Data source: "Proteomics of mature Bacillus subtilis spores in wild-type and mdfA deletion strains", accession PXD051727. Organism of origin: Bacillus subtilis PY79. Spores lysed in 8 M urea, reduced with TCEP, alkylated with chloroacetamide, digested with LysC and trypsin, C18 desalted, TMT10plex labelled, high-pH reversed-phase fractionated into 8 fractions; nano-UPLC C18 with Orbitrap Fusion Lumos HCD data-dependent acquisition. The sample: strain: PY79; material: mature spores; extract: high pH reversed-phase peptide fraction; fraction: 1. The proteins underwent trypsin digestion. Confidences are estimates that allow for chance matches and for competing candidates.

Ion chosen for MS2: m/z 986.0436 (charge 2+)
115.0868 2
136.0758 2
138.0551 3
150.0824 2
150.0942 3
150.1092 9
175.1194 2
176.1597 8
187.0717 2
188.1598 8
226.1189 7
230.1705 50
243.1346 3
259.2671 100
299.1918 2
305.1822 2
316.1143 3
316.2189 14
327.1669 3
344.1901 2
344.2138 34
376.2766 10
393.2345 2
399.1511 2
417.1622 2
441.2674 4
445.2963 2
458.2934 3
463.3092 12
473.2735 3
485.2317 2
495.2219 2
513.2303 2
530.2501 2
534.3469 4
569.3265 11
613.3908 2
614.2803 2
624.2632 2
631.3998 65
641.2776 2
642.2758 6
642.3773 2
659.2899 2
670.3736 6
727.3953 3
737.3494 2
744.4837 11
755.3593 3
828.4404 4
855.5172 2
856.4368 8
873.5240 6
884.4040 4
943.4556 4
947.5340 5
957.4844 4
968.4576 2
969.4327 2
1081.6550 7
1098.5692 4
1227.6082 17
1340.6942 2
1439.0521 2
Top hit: (tmt)-NPQTGEEIEIPASK(tmt)
Probability: 0.99
Competing matches: none
Mods: a TMT 6/10/11-plex tag on the N-terminus and a TMT 6/10/11-plex tag on K14; Theoretical neutral mass: 1970.0726 Da; Matched intensity: 60%; Bonds covered: 12 of 13; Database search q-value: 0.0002; Protein match: DNA-binding protein HU 1 (hbs, P08821); Position in protein: 62-75; Neutral mass: 1970.073 Da; Order not fixed by the main ion series: E7-I8
Peaks accounted for:
m/z 631.3998: y4
m/z 230.1705: intact tag
m/z 344.2138: b1
m/z 1227.6082: b9
m/z 316.2189: a1
m/z 463.3092: y2
m/z 569.3265: b3
m/z 744.4837: y5
m/z 376.2766: y1
m/z 856.4368: b6
m/z 226.1189: internal PQ
m/z 670.3736: b4
m/z 642.2758: internal PQTGEE
m/z 873.5240: y6
m/z 441.2674: b2
m/z 534.3469: y3
m/z 1098.5692: b8
m/z 828.4404: a6
m/z 327.1669: internal PQT
m/z 727.3953: b5
m/z 316.1143: internal GEE
m/z 243.1346: internal EI
m/z 642.3773: a4
m/z 187.0717: internal GE
m/z 1340.6942: b10
m/z 417.1622: internal TGEE
m/z 513.2303: internal PQTGE
m/z 968.4576: b7-NH3
m/z 855.5172: y6-H2O
m/z 613.3908: y4-H2O
m/z 445.2963: y2-H2O